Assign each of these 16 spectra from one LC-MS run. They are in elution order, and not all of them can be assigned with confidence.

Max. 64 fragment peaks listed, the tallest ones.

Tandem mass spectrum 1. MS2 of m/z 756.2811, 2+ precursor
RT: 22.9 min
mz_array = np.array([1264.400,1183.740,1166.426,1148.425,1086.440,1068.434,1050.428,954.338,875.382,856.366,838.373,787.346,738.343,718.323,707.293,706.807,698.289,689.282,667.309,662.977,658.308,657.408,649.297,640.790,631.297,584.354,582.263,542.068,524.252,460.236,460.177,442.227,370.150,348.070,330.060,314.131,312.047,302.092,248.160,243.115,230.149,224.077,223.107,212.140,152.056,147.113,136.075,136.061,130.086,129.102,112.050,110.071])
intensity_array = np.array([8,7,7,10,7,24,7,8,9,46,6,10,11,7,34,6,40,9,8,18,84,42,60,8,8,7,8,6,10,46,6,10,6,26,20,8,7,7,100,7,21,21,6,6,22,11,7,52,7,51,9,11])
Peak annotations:
147.113	y1 +K
248.160	y2 +T
460.236	y4 +PD
631.297	b5
718.323	b6 +S
1264.400	b10
129.102	y1-H2O
130.086	y1-NH3
230.149	y2-H2O
442.227	y4-H2O
370.150	b3-H2O
787.346	b7-H3PO4
954.338	b8-H3PO4
1166.426	b10-H3PO4
223.107	a2
707.293	parent-H3PO4 2+
314.131	PDT internal
110.071	H immonium
136.075	Y immonium
Best hit: YSHSRSS(+79.97)S(+79.97)PDTK, leaning, 65%; alternatively YSHS(+79.97)RSSS(+79.97)PDTK, doubtful, 15%; alternatively YSHSRS(+79.97)SS(+79.97)PDTK, doubtful, 10%; alternatively YS(+79.97)HSRSSS(+79.97)PDTK, doubtful, 5%
Observed mass: 1510.548 Da

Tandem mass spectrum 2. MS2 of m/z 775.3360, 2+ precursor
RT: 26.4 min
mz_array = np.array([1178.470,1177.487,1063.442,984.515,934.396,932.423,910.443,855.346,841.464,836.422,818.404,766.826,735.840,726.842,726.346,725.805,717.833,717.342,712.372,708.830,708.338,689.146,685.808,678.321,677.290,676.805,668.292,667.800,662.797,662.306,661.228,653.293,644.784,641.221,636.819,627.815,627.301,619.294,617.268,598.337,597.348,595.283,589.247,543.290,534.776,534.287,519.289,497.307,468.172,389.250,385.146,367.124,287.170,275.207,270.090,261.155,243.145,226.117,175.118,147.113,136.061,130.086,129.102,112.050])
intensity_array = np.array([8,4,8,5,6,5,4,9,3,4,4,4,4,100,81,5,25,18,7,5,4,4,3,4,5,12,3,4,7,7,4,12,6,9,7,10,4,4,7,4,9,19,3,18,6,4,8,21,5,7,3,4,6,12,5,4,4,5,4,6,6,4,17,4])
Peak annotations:
147.113	y1 +K
275.207	y2 +K
389.250	y3 +N
597.348	y5 +AH
712.372	y6 +D
984.515	y9 +GSK
543.290	y10 2+ +T
129.102	y1-H2O
130.086	y1-NH3
534.287	y10-H2O 2+
534.776	y10-NH3 2+
367.124	b4-H3PO4
468.172	b5-H3PO4
855.346	b9-H3PO4
1063.442	b11-H3PO4
1177.487	b12-H3PO4
589.247	b12-H3PO4 2+
653.293	b13-H3PO4 2+
726.346	parent-H3PO4 2+
766.826	parent-NH3 2+
726.842	parent-H3PO4 2+ 13C
Best hit: (-17.03)-QAS(+79.97)DTGSKDAHNKK, tentative, 50%; alternatively (-17.03)-QASDT(+79.97)GSKDAHNKK, tentative, 45%
Observed mass: 1548.657 Da

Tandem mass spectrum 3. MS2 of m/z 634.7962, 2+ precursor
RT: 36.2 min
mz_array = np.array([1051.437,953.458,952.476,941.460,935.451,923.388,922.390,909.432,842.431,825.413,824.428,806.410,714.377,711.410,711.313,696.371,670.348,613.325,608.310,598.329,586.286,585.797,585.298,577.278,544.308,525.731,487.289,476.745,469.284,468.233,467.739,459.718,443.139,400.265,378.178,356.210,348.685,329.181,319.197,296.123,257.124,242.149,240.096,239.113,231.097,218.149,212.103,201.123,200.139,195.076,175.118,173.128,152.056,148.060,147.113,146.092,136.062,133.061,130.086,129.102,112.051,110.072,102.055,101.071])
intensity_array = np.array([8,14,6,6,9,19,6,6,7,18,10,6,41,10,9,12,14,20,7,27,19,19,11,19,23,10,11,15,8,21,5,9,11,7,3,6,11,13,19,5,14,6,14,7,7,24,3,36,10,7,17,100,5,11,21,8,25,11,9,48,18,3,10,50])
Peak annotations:
147.113	y1 +K
218.149	y2 +A
319.197	y3 +T
487.289	y5 +PA
544.308	y6 +G
201.123	b2 +SL
329.181	b3 +Q
1051.437	b10
129.102	y1-H2O
130.086	y1-NH3
200.139	y2-H2O
613.325	y7-H3PO4
714.377	y8-H3PO4
842.431	y9-H3PO4
923.388	y9-NH3
525.731	y10-H2O 2+
953.458	b10-H3PO4
173.128	a2
242.149	LQ internal
257.124	QQ internal
101.071	Q immonium
Best hit: SLQQTS(+79.97)GPATAK, confident, 99%
Formula: C49H86N15O22P
Explained intensity: 52%
Observed mass: 1267.578 Da

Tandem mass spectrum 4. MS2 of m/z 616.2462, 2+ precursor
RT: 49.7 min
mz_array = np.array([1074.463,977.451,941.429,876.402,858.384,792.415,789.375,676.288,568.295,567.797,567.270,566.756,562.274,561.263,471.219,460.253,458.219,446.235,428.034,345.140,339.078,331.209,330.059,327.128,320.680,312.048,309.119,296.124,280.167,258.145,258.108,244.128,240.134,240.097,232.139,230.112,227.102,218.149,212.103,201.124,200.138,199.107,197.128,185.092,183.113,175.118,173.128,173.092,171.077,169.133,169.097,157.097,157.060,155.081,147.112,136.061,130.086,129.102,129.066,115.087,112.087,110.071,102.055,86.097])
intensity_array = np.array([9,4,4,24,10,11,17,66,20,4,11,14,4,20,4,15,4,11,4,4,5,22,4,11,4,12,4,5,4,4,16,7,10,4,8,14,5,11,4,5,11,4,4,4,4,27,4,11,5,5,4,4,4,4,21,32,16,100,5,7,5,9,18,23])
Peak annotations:
175.118	y1 +R
232.139	y2 +G
331.209	y3 +V
446.235	y4 +D
561.263	y5 +D
676.288	y6 +D
789.375	y7 +I
876.402	y8 +S
977.451	y9 +T
858.384	y8-H2O
157.060	b2-H3PO4
258.108	b3-H3PO4
345.140	b4-H3PO4
458.219	b5-H3PO4
86.097	L/I immonium
112.087	R-NH3 immonium
Best hit: SS(+79.97)TSIDDDVGR, leaning, 65%; alternatively S(+79.97)STSIDDDVGR, doubtful, 30%
Observed mass: 1230.478 Da

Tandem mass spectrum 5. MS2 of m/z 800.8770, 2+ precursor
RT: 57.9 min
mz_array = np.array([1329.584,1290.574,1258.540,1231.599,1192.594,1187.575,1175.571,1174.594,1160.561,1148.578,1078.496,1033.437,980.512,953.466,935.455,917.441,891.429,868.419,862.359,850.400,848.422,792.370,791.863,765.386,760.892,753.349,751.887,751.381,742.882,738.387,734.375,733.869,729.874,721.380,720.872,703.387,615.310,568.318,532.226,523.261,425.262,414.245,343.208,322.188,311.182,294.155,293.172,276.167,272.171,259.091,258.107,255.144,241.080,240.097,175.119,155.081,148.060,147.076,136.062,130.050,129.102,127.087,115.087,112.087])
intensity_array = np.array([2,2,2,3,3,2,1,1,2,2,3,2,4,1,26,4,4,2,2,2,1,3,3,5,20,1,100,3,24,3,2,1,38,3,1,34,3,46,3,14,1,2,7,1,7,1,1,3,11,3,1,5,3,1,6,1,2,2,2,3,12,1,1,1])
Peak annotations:
175.119	y1 +R
272.171	y2 +P
343.208	y3 +A
414.245	y4 +A
568.318	y6 +PG
1078.496	y10
1290.574	y12 +PD
155.081	b2 +GP
311.182	b3 +R
523.261	b5 +PD
765.386	b7 +LE
1033.437	b9 +TS(+79.97)
1258.540	b12 +PGA
1329.584	b13 +A
255.144	y2-NH3
738.387	y8-H3PO4
980.512	y10-H3PO4
1192.594	y12-H3PO4
293.172	b3-H2O
294.155	b3-NH3
848.422	b8-H2O
935.455	b9-H3PO4
1160.561	b12-H3PO4
1231.599	b13-H3PO4
127.087	a2
751.887	parent-H3PO4 2+
791.863	parent-H2O 2+
792.370	parent-NH3 2+
112.087	R-NH3 immonium
Best hit: GPRPDLETS(+79.97)PGAAPR, fairly confident, 95%; alternatively GPRPDLET(+79.97)SPGAAPR, doubtful, 5%
Formula: C64H106N21O25P
Explained intensity: 59%
Observed mass: 1599.739 Da

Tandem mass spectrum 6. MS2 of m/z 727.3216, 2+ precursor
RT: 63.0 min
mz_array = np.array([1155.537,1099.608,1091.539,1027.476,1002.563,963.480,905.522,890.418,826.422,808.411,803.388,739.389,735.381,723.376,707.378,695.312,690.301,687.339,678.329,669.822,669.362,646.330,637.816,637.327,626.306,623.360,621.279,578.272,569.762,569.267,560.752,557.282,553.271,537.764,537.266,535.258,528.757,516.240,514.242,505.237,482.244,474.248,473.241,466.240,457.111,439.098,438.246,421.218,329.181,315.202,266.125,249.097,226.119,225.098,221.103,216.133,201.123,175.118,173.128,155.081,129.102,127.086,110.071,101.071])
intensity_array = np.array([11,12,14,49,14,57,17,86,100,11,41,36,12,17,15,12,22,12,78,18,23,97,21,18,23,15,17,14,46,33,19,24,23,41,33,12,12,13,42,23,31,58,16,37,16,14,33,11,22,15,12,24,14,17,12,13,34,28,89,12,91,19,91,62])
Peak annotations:
175.118	y1 +R
474.248	y4 +PAM
621.279	y5 +M(+15.99)
201.123	b2 +SI
329.181	b3 +Q
466.240	b4 +H
553.271	b5 +S
557.282	y5-CH4SO
690.301	y6-H3PO4
803.388	y7-H3PO4
890.418	y8-H3PO4
1027.476	y9-H3PO4
514.242	y9-H3PO4 2+
1155.537	y10-H3PO4
578.272	y10-H3PO4 2+
535.258	b5-H2O
735.381	b7-H3PO4
173.128	a2
438.246	a4
678.329	parent-H3PO4 2+
101.071	Q immonium
110.071	H immonium
Best hit: SIQHSIS(+79.97)M(+15.99)PAMR, fairly confident, 95%
Formula: C56H97N18O21PS2
Explained intensity: 45%
Observed mass: 1452.629 Da

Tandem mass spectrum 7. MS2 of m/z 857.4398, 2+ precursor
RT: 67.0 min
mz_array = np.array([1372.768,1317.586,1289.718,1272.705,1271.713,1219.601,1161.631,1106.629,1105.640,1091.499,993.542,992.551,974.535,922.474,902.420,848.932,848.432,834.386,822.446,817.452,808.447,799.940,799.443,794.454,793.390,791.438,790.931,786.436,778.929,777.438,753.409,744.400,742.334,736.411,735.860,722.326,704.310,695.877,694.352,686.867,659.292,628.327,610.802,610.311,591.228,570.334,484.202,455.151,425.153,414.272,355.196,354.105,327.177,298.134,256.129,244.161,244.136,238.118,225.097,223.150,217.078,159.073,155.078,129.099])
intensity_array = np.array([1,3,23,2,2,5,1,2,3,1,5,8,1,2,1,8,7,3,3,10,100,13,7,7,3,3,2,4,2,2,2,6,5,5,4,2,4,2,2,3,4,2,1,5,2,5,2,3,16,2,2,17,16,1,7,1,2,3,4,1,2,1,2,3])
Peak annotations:
244.161	y2 +PK
794.454	y7
992.551	y9 +PT
1105.640	y10 +L
1289.718	y12 +PS
425.153	b3 +SRT(+79.97)
722.326	b6 +PSL
735.860	b13 2+
355.196	y3-H2O
777.438	y7-NH3
974.535	y9-H2O
1271.713	y12-H2O
1272.705	y12-NH3
1372.768	y13-H3PO4
327.177	b3-H3PO4
591.228	b5-H2O
704.310	b6-H2O
822.446	b8-H3PO4
902.420	b8-H2O
686.867	b13-H3PO4 2+
808.447	parent-H3PO4 2+
848.432	parent-H2O 2+
848.932	parent-NH3 2+
Best hit: SRT(+79.97)PSLPTPPAREPK, leaning, 75%; alternatively S(+79.97)RTPSLPTPPAREPK, doubtful, 15%
Taxon: Macaca mulatta
Observed mass: 1712.865 Da

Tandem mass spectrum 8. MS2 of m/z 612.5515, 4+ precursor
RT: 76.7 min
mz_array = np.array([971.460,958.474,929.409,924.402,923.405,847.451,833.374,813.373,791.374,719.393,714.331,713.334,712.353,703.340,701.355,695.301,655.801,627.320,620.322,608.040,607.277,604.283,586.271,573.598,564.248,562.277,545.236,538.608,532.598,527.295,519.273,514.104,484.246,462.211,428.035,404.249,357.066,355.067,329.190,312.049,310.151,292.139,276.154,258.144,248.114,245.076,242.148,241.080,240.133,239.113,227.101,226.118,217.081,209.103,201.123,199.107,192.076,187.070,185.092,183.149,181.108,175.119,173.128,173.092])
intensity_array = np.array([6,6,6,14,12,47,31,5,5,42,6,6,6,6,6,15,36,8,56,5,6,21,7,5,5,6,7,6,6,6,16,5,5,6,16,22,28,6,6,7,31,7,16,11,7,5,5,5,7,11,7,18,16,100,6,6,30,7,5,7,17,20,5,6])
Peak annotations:
276.154	y2 +EK
404.249	y3 +K
519.273	y4 +D
620.322	y5 +T
719.393	y6 +V
847.451	y8 +GA
209.103	b2 +AH
310.151	b3 +T
258.144	y2-H2O
958.474	y9-NH3
292.139	b3-H2O
604.283	b6-H3PO4
181.108	a2
608.040	parent-H2O 4+
173.128	VT-CO internal
199.107	TP internal
201.123	VT internal
217.081	TD internal
226.118	PQ internal
239.113	HT internal
Best hit: AHTPQS(+79.97)PHKHLGTQGAVTDKEK, leaning, 70%; alternatively AHTPQSPHKHLGT(+79.97)QGAVTDKEK, doubtful, 15%
Taxon: Macaca mulatta
Observed mass: 2446.177 Da

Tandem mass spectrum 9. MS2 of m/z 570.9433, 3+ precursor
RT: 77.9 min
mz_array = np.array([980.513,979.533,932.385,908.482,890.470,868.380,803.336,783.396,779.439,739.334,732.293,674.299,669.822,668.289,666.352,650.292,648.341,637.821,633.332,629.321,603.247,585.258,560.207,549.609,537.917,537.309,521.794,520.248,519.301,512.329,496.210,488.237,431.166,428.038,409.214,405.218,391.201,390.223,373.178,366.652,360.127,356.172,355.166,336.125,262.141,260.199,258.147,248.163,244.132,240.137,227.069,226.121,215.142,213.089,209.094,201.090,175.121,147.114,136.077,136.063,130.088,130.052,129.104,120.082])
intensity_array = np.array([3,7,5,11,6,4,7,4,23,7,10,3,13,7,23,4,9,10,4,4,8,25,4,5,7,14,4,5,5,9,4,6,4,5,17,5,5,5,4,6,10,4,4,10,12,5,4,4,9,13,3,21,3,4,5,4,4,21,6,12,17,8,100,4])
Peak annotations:
147.114	y1 +K
262.141	y2 +D
409.214	y3 +F
537.309	y4 +K
666.352	y5 +E
779.439	y6 +I
390.223	y6 2+
908.482	y7 +E
130.052	b1 +(+42.01)-S
373.178	b3 +DK
129.104	y1-H2O
130.088	y1-NH3
244.132	y2-H2O
391.201	y3-H2O
519.301	y4-H2O
648.341	y5-H2O
890.470	y7-H2O
227.069	b2-H2O
355.166	b3-H2O
405.218	EKF internal
520.248	EKFD internal
120.082	F immonium
Best hit: (+42.01)-SDKLDMAEIEKFDK, fairly confident, 90%
Formula: C74H119N17O27S
Explained intensity: 52%
Taxon: Rattus norvegicus
Observed mass: 1709.808 Da

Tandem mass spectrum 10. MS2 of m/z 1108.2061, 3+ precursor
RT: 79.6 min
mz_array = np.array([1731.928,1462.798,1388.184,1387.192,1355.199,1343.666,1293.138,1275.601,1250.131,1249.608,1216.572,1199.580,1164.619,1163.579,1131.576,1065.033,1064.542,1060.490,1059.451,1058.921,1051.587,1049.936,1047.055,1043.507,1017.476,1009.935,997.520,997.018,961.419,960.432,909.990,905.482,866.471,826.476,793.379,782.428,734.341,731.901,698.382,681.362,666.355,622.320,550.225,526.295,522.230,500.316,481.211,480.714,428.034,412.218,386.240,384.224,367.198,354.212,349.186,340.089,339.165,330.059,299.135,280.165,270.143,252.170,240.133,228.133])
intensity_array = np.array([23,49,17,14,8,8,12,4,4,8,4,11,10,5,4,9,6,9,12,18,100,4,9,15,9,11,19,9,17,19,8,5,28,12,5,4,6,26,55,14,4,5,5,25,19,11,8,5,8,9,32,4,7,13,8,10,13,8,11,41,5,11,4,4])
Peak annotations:
386.240	y4
698.382	y7 +PSQ
826.476	y8 +K
1051.587	y10 +PQ
526.295	y10 2+
1462.798	y14
731.901	y14 2+
782.428	y15 2+ +T
1731.928	y17 +PA
866.471	y17 2+
909.990	y18 2+ +S
997.018	y20 2+ +SS
1163.579	y23 2+ +SM(+15.99)V
1293.138	y26 2+ +STA
1343.666	y27 2+ +T
1387.192	y28 2+ +S
340.089	b3 +ATS(+79.97)
550.225	b5 +PL
681.362	y7-NH3
339.165	b4-H3PO4
522.230	a5
228.133	NI internal
240.133	PAA internal
270.143	PAT internal
299.135	PSN internal
354.212	PQK internal
367.198	PATP internal
412.218	PSNI internal
666.355	PQKPSQ internal
997.520	y20 2+ 13C
Best hit: ATS(+79.97)PLSTSTASM(+15.99)VSSSPATPSNIPQKPSQPAAK, fairly confident, 90%; alternatively AT(+79.97)SPLSTSTASM(+15.99)VSSSPATPSNIPQKPSQPAAK, doubtful, 10%
Formula: C136H229N38O54PS
Explained intensity: 62%
Observed mass: 3321.596 Da

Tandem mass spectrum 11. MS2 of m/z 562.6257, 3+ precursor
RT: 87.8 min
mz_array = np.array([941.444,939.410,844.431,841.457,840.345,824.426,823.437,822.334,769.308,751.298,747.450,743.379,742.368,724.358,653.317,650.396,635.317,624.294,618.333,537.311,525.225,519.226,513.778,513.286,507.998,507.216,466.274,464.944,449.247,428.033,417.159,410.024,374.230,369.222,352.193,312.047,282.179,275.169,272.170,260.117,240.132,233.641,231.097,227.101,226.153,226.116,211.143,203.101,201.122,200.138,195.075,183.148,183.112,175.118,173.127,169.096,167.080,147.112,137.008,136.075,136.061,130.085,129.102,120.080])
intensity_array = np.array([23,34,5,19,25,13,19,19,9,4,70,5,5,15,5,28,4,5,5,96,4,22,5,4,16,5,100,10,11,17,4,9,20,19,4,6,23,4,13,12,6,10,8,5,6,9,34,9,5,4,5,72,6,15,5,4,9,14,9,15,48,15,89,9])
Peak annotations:
175.118	y1 +R
272.170	y2 +P
369.222	y3 +P
466.274	y4 +P
233.641	y4 2+
537.311	y5 +A
650.396	y6 +I
747.450	y7 +P
374.230	y7 2+
200.138	b2 +KA
769.308	b7
840.345	b8 +A
939.410	b9 +V
352.193	y3-NH3
449.247	y4-NH3
183.112	b2-NH3
751.298	b7-H2O
742.368	b8-H3PO4
822.334	b8-H2O
169.096	AP internal
173.127	SL-CO internal
183.148	PI-CO internal
201.122	SL internal
211.143	PI internal
282.179	PIA internal
Best hit: KAS(+79.97)SLDSAVPIAPPPR, tentative, 50%; alternatively KASS(+79.97)LDSAVPIAPPPR, tentative, 45%
Observed mass: 1684.855 Da

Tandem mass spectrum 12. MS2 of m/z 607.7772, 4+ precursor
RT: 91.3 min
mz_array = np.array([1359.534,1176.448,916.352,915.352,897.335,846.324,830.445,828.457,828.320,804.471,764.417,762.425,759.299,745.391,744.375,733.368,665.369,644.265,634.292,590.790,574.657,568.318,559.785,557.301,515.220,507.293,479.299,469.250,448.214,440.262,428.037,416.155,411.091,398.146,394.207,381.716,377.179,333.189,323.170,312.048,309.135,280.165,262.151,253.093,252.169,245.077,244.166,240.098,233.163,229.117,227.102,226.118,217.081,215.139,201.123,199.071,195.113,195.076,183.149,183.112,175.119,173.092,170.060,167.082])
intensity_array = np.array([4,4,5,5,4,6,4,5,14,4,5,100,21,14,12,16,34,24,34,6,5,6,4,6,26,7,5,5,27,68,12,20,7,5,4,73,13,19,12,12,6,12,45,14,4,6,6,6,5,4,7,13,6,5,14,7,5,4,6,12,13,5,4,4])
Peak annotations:
175.119	y1 +R
440.262	y4 +PPA
568.318	y5 +Q
665.369	y6 +P
333.189	y6 2+
762.425	y7 +P
381.716	y7 2+
253.093	b2 +HD
416.155	b3 +Y
515.220	b4 +V
644.265	b5 +E
759.299	b6 +D
846.324	b7 +S
1176.448	b11
745.391	y7-NH3
398.146	b3-H2O
828.320	b7-H2O
915.352	b8-H2O
195.113	PP internal
199.071	SE-H2O internal
201.123	VE-CO internal
217.081	SE internal
226.118	PQ internal
229.117	VE internal
245.077	ED internal
323.170	PPQ internal
394.207	QPPA internal
916.352	b8-H2O 13C
Best hit: HDYVEDSSEGGLS(+79.97)PLPPQPPAR, fairly confident, 95%
Formula: C102H155N28O39P
Explained intensity: 62%
Observed mass: 2427.080 Da

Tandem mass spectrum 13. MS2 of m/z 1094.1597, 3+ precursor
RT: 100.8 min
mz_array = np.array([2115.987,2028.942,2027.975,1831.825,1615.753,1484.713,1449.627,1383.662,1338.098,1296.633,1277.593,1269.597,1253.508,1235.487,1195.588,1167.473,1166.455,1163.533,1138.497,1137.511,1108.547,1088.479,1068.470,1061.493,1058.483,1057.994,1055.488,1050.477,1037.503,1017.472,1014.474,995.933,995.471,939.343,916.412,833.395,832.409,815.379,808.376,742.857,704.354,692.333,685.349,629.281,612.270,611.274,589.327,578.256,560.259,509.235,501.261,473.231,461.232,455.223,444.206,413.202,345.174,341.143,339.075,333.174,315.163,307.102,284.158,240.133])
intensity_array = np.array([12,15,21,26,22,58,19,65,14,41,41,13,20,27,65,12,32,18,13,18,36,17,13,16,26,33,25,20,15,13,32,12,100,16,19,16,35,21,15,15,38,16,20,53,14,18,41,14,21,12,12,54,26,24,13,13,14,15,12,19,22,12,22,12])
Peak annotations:
333.174	y3 +EGK
461.232	y4 +Q
589.327	y5 +K
704.354	y6 +D
832.409	y7 +Q
995.471	y8 +Y
1108.547	y9 +L
1195.588	y10 +S
1296.633	y11 +T
1383.662	y12 +S
692.333	y12 2+
1484.713	y13 +T
742.857	y13 2+
1615.753	y14 +M
808.376	y14 2+
1831.825	y16 +SE
916.412	y16 2+
1014.474	y18 2+ +PV
1057.994	y19 2+ +S
1277.593	y23 2+
345.174	b3 +SEK
473.231	b4 +Q
560.259	b5 +S
939.343	b8 +S(+79.97)PD
1166.455	b10 +QV
1253.508	b11 +S
1449.627	b13 +PV
315.163	y3-H2O
444.206	y4-NH3
815.379	y7-NH3
455.223	b4-H2O
629.281	b6-H3PO4
1068.470	b10-H3PO4
1235.487	b11-H2O
578.256	b11-H3PO4 2+
1061.493	parent-H3PO4 3+
1088.479	parent-NH3 3+
284.158	VSP internal
341.143	PDQ internal
413.202	PVSE internal
Best hit: SEKQSS(+79.97)PDQVSPVSEMTSTSLYQDKQEGK, fairly confident, 95%
Formula: C132H215N36O57PS
Explained intensity: 76%
Observed mass: 3279.457 Da

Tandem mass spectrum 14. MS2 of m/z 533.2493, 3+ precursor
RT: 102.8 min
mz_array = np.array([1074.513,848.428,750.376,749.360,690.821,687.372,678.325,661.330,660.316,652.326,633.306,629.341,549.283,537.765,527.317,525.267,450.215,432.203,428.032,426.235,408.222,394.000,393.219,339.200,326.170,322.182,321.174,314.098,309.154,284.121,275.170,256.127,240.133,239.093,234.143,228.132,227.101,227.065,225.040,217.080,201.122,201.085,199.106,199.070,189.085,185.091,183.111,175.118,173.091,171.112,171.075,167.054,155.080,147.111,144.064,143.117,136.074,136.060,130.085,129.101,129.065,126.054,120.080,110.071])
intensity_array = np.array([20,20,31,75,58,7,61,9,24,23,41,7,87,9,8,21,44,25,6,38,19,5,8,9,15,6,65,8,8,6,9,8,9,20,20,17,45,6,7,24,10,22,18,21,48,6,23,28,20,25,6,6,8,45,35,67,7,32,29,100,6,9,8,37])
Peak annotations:
147.111	y1 +K
234.143	y2 +S
321.174	y3 +S
450.215	y4 +E
549.283	y5 +V
678.325	y6 +E
749.360	y7 +A
848.428	y8 +V
1074.513	y10 +PE
537.765	y10 2+
171.112	b2 +GL
129.101	y1-H2O
130.085	y1-NH3
432.203	y4-H2O
660.316	y6-H2O
240.133	b3-H3PO4
426.235	b5-H3PO4
652.326	b7-H3PO4
143.117	a2
173.091	AE-CO internal
189.085	ES-CO internal
199.070	ES-H2O internal
199.106	PE-CO internal
201.085	AE internal
217.080	ES internal
227.101	PE internal
326.170	VPE internal
Best hit: GLS(+79.97)SVPEVAEVESSK, tentative, 50%; alternatively GLSS(+79.97)VPEVAEVESSK, tentative, 50%
Observed mass: 1596.726 Da

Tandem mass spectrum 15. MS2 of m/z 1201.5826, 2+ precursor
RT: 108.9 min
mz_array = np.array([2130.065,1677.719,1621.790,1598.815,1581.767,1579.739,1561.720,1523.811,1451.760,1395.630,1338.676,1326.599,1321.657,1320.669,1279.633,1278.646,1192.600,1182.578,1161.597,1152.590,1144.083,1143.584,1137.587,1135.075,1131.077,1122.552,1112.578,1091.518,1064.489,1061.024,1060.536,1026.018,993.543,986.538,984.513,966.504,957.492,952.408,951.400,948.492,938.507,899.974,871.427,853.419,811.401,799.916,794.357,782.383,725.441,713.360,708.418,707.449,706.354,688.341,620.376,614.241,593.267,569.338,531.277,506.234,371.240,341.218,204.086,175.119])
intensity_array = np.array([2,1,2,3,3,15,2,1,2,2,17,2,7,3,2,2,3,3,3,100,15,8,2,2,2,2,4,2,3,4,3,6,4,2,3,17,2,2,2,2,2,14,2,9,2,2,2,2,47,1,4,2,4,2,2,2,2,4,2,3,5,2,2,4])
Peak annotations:
175.119	y1 +R
371.240	y3 +PV
725.441	y6 +PTR
1112.578	y10
1338.676	y12 +PE
1451.760	y13 +I
1598.815	y14 +F
799.916	y14 2+
899.974	y16 2+ +SI
957.492	y17 2+ +D
1026.018	y18 2+ +H
951.400	b8
1064.489	b9 +I
1677.719	b15
708.418	y6-NH3
1320.669	y12-H2O
1321.657	y12-NH3
948.492	y17-H2O 2+
1060.536	y19-H3PO4 2+
506.234	b5-H3PO4
593.267	b6-H3PO4
706.354	b7-H3PO4
853.419	b8-H3PO4
966.504	b9-H3PO4
1192.600	b11-H3PO4
1279.633	b12-H3PO4
1579.739	b15-H3PO4
2130.065	b20-H3PO4
1152.590	parent-H3PO4 2+
614.241	PESGQD internal
952.408	b8 13C
Best hit: ALS(+79.97)HDSIFIPESGQDPTRPVR, confident, 99%
Formula: C101H161N30O36P
Explained intensity: 76%
Observed mass: 2401.151 Da

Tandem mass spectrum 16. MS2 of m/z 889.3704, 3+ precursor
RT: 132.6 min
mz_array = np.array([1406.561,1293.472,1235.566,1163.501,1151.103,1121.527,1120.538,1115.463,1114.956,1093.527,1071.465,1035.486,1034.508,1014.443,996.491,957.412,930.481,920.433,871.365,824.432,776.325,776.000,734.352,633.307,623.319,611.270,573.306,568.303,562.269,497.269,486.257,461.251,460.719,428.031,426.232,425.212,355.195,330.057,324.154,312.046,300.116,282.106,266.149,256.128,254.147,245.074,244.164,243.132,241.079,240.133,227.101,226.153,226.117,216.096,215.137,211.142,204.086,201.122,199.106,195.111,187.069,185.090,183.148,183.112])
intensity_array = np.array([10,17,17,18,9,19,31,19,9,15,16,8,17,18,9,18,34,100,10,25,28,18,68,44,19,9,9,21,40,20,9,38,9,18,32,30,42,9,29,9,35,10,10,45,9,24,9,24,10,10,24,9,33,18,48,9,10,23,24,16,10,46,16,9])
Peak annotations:
425.212	y3 +SYR
562.269	y4 +H
633.307	y5 +A
734.352	y6 +T
920.433	y7 +W
460.719	y7 2+
1120.538	y9 +SI
1235.566	y10 +D
243.132	b2 +LE
1114.956	y19-H3PO4 2+
1163.501	y20-H3PO4 2+
215.137	a2
282.106	PSD-H2O internal
300.116	PSD internal
1115.463	y19-H3PO4 2+ 13C
Best hit: LEPSDLS(+79.97)EDSDYDSIWTAHSYR, tentative, 50%; alternatively LEPSDLSEDS(+79.97)DYDSIWTAHSYR, doubtful, 35%; alternatively LEPS(+79.97)DLSEDSDYDSIWTAHSYR, doubtful, 10%
Observed mass: 2665.089 Da

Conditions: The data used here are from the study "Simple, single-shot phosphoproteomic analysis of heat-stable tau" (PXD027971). Organisms in this study: Macaca mulatta and Rattus norvegicus. Heat-stable (boiled, high salt, beta-mercaptoethanol) brain lysate; DTT or TCEP reduction, iodoacetamide alkylation, trypsin digestion, C18 desalting; total or TiO2-enriched phosphopeptides; nanoAcquity C18 140 min gradient, Q Exactive Plus, top-20 DDA HCD. Conditions of this sample: material: dorsolateral prefrontal cortex; time: 25.3 years of age; age group: aged; extract: heat-stable fraction, TiO2 phosphopeptide enrichment. The peptides come from proteins digested with trypsin.